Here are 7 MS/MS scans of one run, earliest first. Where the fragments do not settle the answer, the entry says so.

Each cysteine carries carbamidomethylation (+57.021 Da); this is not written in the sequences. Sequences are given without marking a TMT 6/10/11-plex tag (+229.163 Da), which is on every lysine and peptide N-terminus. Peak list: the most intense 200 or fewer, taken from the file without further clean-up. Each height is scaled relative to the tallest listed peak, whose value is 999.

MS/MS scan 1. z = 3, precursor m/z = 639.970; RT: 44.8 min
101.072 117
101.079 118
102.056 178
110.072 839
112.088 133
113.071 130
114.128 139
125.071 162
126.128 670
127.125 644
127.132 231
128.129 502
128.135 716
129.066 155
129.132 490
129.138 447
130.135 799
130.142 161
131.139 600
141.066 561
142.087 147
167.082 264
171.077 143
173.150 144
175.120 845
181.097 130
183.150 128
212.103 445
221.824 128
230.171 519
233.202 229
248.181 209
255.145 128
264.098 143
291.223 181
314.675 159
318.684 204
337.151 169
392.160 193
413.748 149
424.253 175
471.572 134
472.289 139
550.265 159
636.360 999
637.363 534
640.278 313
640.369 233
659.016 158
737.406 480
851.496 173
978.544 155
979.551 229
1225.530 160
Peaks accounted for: none made
Call: not identified

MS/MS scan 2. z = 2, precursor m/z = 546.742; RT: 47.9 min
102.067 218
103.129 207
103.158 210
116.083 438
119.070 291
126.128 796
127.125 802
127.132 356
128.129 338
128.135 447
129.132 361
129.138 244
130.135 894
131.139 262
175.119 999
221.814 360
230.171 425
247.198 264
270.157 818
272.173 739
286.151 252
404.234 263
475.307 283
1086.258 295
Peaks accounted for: none made
Call: no reliable match

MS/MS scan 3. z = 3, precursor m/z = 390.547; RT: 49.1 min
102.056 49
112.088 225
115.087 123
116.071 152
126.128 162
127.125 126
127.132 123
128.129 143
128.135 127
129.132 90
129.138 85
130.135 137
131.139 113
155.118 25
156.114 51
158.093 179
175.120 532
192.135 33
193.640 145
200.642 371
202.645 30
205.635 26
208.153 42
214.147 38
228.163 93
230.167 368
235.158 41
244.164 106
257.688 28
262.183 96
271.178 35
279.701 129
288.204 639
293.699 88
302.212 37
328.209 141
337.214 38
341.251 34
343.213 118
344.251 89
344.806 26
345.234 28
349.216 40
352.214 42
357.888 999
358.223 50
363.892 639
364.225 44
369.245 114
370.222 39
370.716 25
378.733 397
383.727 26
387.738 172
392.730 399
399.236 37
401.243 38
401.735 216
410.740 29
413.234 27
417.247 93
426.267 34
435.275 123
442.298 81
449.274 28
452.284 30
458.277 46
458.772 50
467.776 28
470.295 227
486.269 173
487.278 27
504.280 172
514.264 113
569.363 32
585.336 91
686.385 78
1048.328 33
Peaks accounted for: p-H3PO4+++ at 357.888 | y2 at 288.204 | y1 at 175.120 | b5-H3PO4++ at 392.730 | b2-NH3 at 470.295 | Imm-R-NH3 at 112.088 | y1-NH3 at 158.093 | y4-H3PO4 at 486.269 | tag reporter at 126.128 | b1++ at 193.640 | tag reporter at 128.129 | b4-H3PO4++ at 328.209 | tag reporter at 130.135 | tag reporter at 128.135 | tag reporter at 127.125 | tag reporter at 127.132 | tag reporter at 131.139 | b2++ at 244.164 | y3 at 417.247 | y5-H3PO4 at 585.336 | tag reporter at 129.132 | b3++ at 293.699 | tag reporter at 129.138 | y6-H3PO4 at 686.385 | p-H3PO4+++ isotope at 358.223 | Imm-E at 102.056 | b2-H2O++ at 235.158 | y3-H2O at 399.236 | y2-NH3 at 271.178 | b3-NH3 at 569.363 | b6-H3PO4++ at 449.274
Call: RTVS[Phospho]EIR (confidence 95%)
Formula: C43[13C]4H86N14[15N]O17P
Bonds covered: 6 of 6
Taxon: Mus musculus

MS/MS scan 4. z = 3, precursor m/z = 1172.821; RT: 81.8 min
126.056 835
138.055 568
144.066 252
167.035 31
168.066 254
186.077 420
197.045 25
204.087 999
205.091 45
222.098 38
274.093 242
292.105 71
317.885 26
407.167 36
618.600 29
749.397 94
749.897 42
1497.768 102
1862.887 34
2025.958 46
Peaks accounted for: none made
Call: no confident match

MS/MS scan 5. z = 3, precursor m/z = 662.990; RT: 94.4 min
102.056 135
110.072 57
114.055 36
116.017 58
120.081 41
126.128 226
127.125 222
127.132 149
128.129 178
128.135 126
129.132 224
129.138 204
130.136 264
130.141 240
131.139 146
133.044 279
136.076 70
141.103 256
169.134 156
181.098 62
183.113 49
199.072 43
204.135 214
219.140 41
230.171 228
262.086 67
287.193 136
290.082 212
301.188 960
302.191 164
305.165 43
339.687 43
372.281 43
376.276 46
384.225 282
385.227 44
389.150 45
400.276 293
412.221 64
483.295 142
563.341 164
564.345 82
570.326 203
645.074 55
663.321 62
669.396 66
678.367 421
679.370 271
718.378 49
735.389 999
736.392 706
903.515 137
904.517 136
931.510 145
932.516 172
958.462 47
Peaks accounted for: none made
Call: none found

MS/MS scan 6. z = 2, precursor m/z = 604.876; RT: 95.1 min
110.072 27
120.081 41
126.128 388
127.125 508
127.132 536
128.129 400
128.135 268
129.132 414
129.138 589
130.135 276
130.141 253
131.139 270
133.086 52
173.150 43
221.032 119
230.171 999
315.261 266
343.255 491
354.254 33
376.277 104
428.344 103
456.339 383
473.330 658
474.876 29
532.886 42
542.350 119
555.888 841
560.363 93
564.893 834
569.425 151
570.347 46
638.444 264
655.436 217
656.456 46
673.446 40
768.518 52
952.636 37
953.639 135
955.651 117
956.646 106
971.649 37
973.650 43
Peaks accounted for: none made
Call: no confident match

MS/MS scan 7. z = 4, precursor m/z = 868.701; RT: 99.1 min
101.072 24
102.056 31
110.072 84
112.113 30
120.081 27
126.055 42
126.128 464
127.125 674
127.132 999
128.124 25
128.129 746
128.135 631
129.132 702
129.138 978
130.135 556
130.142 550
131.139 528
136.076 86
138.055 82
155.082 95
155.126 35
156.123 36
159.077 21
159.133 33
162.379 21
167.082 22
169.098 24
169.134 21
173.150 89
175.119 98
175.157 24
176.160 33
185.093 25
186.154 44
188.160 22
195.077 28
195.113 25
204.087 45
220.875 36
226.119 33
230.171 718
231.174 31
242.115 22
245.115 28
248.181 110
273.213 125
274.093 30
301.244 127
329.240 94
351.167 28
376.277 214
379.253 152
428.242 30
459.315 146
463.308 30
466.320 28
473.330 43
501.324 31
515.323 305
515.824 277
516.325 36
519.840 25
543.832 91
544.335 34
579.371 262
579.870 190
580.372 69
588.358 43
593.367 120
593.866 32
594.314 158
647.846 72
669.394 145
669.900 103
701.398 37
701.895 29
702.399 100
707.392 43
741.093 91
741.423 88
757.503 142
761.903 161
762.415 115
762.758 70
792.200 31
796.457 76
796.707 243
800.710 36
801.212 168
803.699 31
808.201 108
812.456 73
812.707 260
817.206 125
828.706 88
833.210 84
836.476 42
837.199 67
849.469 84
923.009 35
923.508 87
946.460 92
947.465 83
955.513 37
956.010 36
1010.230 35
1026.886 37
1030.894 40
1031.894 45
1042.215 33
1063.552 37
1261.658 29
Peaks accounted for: tag reporter at 127.132 | tag reporter at 129.138 | tag reporter at 128.129 | cleaved tag at 230.171 | tag reporter at 129.132 | tag reporter at 127.125 | tag reporter at 128.135 | tag reporter at 130.135 | tag reporter at 130.142 | tag reporter at 131.139 | tag reporter at 126.128 | y1 at 376.277 | a1 at 301.244 | b9++ at 762.415 | y4 at 702.399 | b1 at 329.240 | y2 at 473.330 | y3 at 588.358 | cleaved tag isotope at 231.174 | tag reporter at 128.124 | Imm-Q at 101.072
Call: VQM[Oxidation]PQAS[Phospho]KVNPQAS[Phospho]NPTKNDPK (confidence 40%); alternatively VQM[Oxidation]PQAS[Phospho]KVNPQASNPT[Phospho]KNDPK (confidence 15%); alternatively VQM[Oxidation]PQASKVNPQAS[Phospho]NPT[Phospho]KNDPK (confidence 5%)

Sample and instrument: The analysed material came from Mus musculus. Recorded for this sample: method: TMT labelled, phosphopeptide enrichment, LC-MS/MS. The protease used was trypsin. MS/MS fragmentation: HCD.